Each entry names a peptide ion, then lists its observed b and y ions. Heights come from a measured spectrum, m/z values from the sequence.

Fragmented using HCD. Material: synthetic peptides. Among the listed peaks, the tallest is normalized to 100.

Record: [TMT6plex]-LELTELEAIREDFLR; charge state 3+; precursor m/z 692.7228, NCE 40
1) pico m/z 175.119, int. 100 (y1+)
2) pico m/z 288.203, int. 8 (y2+)
3) pico m/z 343.254, int. 45 (b1+)
4) pico m/z 435.271, int. 74 (y3+)
5) pico m/z 472.297, int. 52 (b2+)
6) pico m/z 474.767, int. 2 (y7++)
7) pico m/z 510.285, int. 25 (y8++)
8) pico m/z 550.298, int. 16 (y4+)
9) pico m/z 585.381, int. 29 (b3+)
10) pico m/z 631.349, int. 14 (y10++)
11) pico m/z 679.341, int. 19 (y5+)
12) pico m/z 686.429, int. 25 (b4+)
13) pico m/z 699.414, int. 4 (b10++)
14) pico m/z 746.394, int. 4 (y12++)
15) pico m/z 763.935, int. 3 (b11++)
16) pico m/z 802.936, int. 6 (y13++)
17) pico m/z 815.471, int. 64 (b5+)
18) pico m/z 821.448, int. 50 (b12++)
19) pico m/z 867.457, int. 4 (y14++)
20) pico m/z 894.983, int. 4 (b13++)
21) pico m/z 928.555, int. 13 (b6+)
22) pico m/z 951.525, int. 8 (b14++)
23) pico m/z 1057.598, int. 15 (b7+)
24) pico m/z 1128.635, int. 6 (b8+)

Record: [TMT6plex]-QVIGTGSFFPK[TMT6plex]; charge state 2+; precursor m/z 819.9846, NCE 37
1) pico m/z 358.229, int. 66 (b1+)
2) pico m/z 376.276, int. 25 (y1+)
3) pico m/z 457.297, int. 53 (b2+)
4) pico m/z 473.328, int. 100 (y2+)
5) pico m/z 570.381, int. 26 (b3+)
6) pico m/z 620.397, int. 18 (y3+)
7) pico m/z 627.403, int. 12 (b4+)
8) pico m/z 728.450, int. 8 (b5+)
9) pico m/z 767.465, int. 7 (y4+)
10) pico m/z 785.472, int. 7 (b6+)
11) pico m/z 854.497, int. 8 (y5+)
12) pico m/z 872.504, int. 15 (b7+)
13) pico m/z 911.519, int. 9 (y6+)
14) pico m/z 1012.567, int. 5 (y7+)
15) pico m/z 1019.572, int. 14 (b8+)
16) pico m/z 1069.588, int. 16 (y8+)
17) pico m/z 1166.641, int. 13 (b9+)
18) pico m/z 1182.672, int. 10 (y9+)
19) pico m/z 1263.693, int. 2 (b10+)
20) pico m/z 1281.740, int. 6 (y10+)

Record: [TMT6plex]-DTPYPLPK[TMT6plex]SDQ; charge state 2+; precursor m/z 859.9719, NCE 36
1) pico m/z 147.076, int. 1 (y1+)
2) pico m/z 345.197, int. 87 (b1+)
3) pico m/z 446.245, int. 62 (b2+)
4) pico m/z 507.295, int. 4 (y7++)
5) pico m/z 543.298, int. 4 (b3+)
6) pico m/z 588.827, int. 2 (y8++)
7) pico m/z 637.353, int. 1 (y9++)
8) pico m/z 685.908, int. 11 (b8++)
9) pico m/z 706.361, int. 42 (b4+)
10) pico m/z 729.424, int. 4 (b9++)
11) pico m/z 786.937, int. 33 (b10++)
12) pico m/z 803.446, int. 100 (y5+)
13) pico m/z 916.498, int. 26 (b6+)
14) pico m/z 1013.583, int. 39 (y7+)
15) pico m/z 1176.646, int. 5 (y8+)
16) pico m/z 1273.699, int. 13 (y9+)
17) pico m/z 1374.747, int. 6 (y10+)

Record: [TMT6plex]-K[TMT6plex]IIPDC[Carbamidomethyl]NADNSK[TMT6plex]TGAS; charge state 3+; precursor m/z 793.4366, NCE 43
1) pico m/z 106.050, int. 2 (y1+)
2) pico m/z 177.087, int. 2 (y2+)
3) pico m/z 294.218, int. 86 (b1++)
4) pico m/z 350.760, int. 100 (b2++)
5) pico m/z 407.302, int. 67 (b3++)
6) pico m/z 455.828, int. 1 (b4++)
7) pico m/z 513.342, int. 49 (b5++)
8) pico m/z 587.428, int. 54 (b1+)
9) pico m/z 593.357, int. 8 (b6++)
10) pico m/z 650.378, int. 8 (b7++)
11) pico m/z 685.897, int. 2 (b8++)
12) pico m/z 692.414, int. 9 (y5+)
13) pico m/z 700.512, int. 32 (b2+)
14) pico m/z 743.410, int. 5 (b9++)
15) pico m/z 779.446, int. 9 (y6+)
16) pico m/z 813.596, int. 21 (b3+)
17) pico m/z 893.489, int. 10 (y7+)
18) pico m/z 1008.516, int. 6 (y8+)
19) pico m/z 1025.676, int. 5 (b5+)
20) pico m/z 1079.553, int. 2 (y9+)
21) pico m/z 1193.596, int. 1 (y10+)
22) pico m/z 1299.750, int. 1 (b7+)
23) pico m/z 1353.627, int. 2 (y11+)
24) pico m/z 1565.706, int. 1 (y13+)

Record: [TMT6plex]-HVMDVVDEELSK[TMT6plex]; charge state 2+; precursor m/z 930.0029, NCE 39
1) pico m/z 367.229, int. 100 (b1+)
2) pico m/z 376.276, int. 31 (y1+)
3) pico m/z 463.308, int. 36 (y2+)
4) pico m/z 466.298, int. 52 (b2+)
5) pico m/z 513.268, int. 2 (b7++)
6) pico m/z 576.392, int. 23 (y3+)
7) pico m/z 597.338, int. 15 (b3+)
8) pico m/z 705.434, int. 12 (y4+)
9) pico m/z 712.365, int. 70 (b4+)
10) pico m/z 811.433, int. 18 (b5+)
11) pico m/z 834.477, int. 24 (y5+)
12) pico m/z 910.502, int. 8 (b6+)
13) pico m/z 949.504, int. 14 (y6+)
14) pico m/z 1025.529, int. 16 (b7+)
15) pico m/z 1048.572, int. 12 (y7+)
16) pico m/z 1147.641, int. 12 (y8+)
17) pico m/z 1154.571, int. 5 (b8+)
18) pico m/z 1262.668, int. 6 (y9+)
19) pico m/z 1283.614, int. 7 (b9+)
20) pico m/z 1393.708, int. 9 (y10+)
21) pico m/z 1396.698, int. 2 (b10+)
22) pico m/z 1492.777, int. 6 (y11+)

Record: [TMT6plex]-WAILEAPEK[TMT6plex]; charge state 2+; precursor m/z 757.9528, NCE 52
1) pico m/z 376.276, int. 39 (y1+)
2) pico m/z 416.250, int. 100 (b1+)
3) pico m/z 487.287, int. 91 (b2+)
4) pico m/z 505.318, int. 7 (y2+)
5) pico m/z 600.371, int. 33 (b3+)
6) pico m/z 602.371, int. 19 (y3+)
7) pico m/z 673.408, int. 6 (y4+)
8) pico m/z 713.455, int. 10 (b4+)
9) pico m/z 802.451, int. 1 (y5+)
10) pico m/z 842.497, int. 5 (b5+)

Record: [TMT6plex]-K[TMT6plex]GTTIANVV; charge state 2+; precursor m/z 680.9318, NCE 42
1) pico m/z 118.086, int. 2 (y1+)
2) pico m/z 217.155, int. 8 (y2+)
3) pico m/z 423.776, int. 100 (b4++)
4) pico m/z 480.318, int. 82 (b5++)
5) pico m/z 515.837, int. 89 (b6++)
6) pico m/z 572.858, int. 82 (b7++)
7) pico m/z 587.428, int. 6 (b1+)
8) pico m/z 622.392, int. 3 (b8++)
9) pico m/z 644.450, int. 2 (b2+)
10) pico m/z 745.497, int. 4 (b3+)
11) pico m/z 846.545, int. 9 (b4+)
12) pico m/z 959.629, int. 6 (b5+)
13) pico m/z 1030.666, int. 5 (b6+)
14) pico m/z 1144.709, int. 7 (b7+)

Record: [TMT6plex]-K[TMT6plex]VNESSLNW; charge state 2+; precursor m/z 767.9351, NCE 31
1) pico m/z 205.097, int. 5 (y1+)
2) pico m/z 319.140, int. 12 (y2+)
3) pico m/z 465.295, int. 15 (b4++)
4) pico m/z 508.811, int. 23 (b5++)
5) pico m/z 552.327, int. 72 (b6++)
6) pico m/z 587.428, int. 9 (b1+)
7) pico m/z 608.869, int. 50 (b7++)
8) pico m/z 665.890, int. 100 (b8++)
9) pico m/z 686.497, int. 5 (b2+)
10) pico m/z 800.539, int. 4 (b3+)
11) pico m/z 929.582, int. 6 (b4+)
12) pico m/z 1016.614, int. 6 (b5+)
13) pico m/z 1103.646, int. 14 (b6+)
14) pico m/z 1216.730, int. 9 (b7+)
15) pico m/z 1330.773, int. 5 (b8+)

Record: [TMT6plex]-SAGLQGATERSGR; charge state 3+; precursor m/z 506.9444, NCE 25
1) pico m/z 175.119, int. 24 (y1+)
2) pico m/z 238.140, int. 100 (y4++)
3) pico m/z 302.662, int. 7 (y5++)
4) pico m/z 317.202, int. 8 (b1+)
5) pico m/z 319.172, int. 18 (y3+)
6) pico m/z 388.704, int. 12 (y7++)
7) pico m/z 445.261, int. 47 (b3+)
8) pico m/z 558.345, int. 75 (b4+)
9) pico m/z 566.297, int. 19 (y11++)
10) pico m/z 600.830, int. 14 (b10++)
11) pico m/z 601.815, int. 17 (y12++)
12) pico m/z 672.857, int. 53 (b12++)
13) pico m/z 686.403, int. 23 (b5+)
14) pico m/z 705.364, int. 11 (y6+)
15) pico m/z 743.425, int. 24 (b6+)
16) pico m/z 1044.552, int. 37 (b9+)

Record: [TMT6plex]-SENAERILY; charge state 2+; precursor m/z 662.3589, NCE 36
1) pico m/z 182.081, int. 11 (y1+)
2) pico m/z 295.165, int. 12 (y2+)
3) pico m/z 317.202, int. 14 (b1+)
4) pico m/z 446.245, int. 24 (b2+)
5) pico m/z 458.738, int. 100 (b6++)
6) pico m/z 515.280, int. 25 (b7++)
7) pico m/z 560.288, int. 38 (b3+)
8) pico m/z 564.350, int. 32 (y4+)
9) pico m/z 571.822, int. 33 (b8++)
10) pico m/z 631.325, int. 65 (b4+)
11) pico m/z 693.393, int. 5 (y5+)
12) pico m/z 760.367, int. 49 (b5+)
13) pico m/z 764.430, int. 11 (y6+)
14) pico m/z 878.473, int. 29 (y7+)
15) pico m/z 916.469, int. 2 (b6+)
16) pico m/z 1007.516, int. 16 (y8+)
17) pico m/z 1029.553, int. 1 (b7+)

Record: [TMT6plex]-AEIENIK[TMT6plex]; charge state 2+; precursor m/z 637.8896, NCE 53
1) pico m/z 301.207, int. 59 (b1+)
2) pico m/z 376.276, int. 27 (y1+)
3) pico m/z 430.250, int. 100 (b2+)
4) pico m/z 489.360, int. 7 (y2+)
5) pico m/z 543.334, int. 17 (b3+)
6) pico m/z 603.403, int. 3 (y3+)
7) pico m/z 672.377, int. 17 (b4+)
8) pico m/z 732.445, int. 1 (y4+)
9) pico m/z 786.419, int. 6 (b5+)

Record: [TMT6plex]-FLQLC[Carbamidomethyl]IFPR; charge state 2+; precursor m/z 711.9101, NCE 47
1) pico m/z 175.119, int. 31 (y1+)
2) pico m/z 272.172, int. 28 (y2+)
3) pico m/z 377.239, int. 65 (b1+)
4) pico m/z 419.240, int. 9 (y3+)
5) pico m/z 490.323, int. 58 (b2+)
6) pico m/z 532.324, int. 6 (y4+)
7) pico m/z 618.381, int. 100 (b3+)
8) pico m/z 692.355, int. 5 (y5+)
9) pico m/z 731.465, int. 29 (b4+)
10) pico m/z 805.439, int. 4 (y6+)
11) pico m/z 891.496, int. 12 (b5+)
12) pico m/z 933.497, int. 3 (y7+)
13) pico m/z 1046.582, int. 3 (y8+)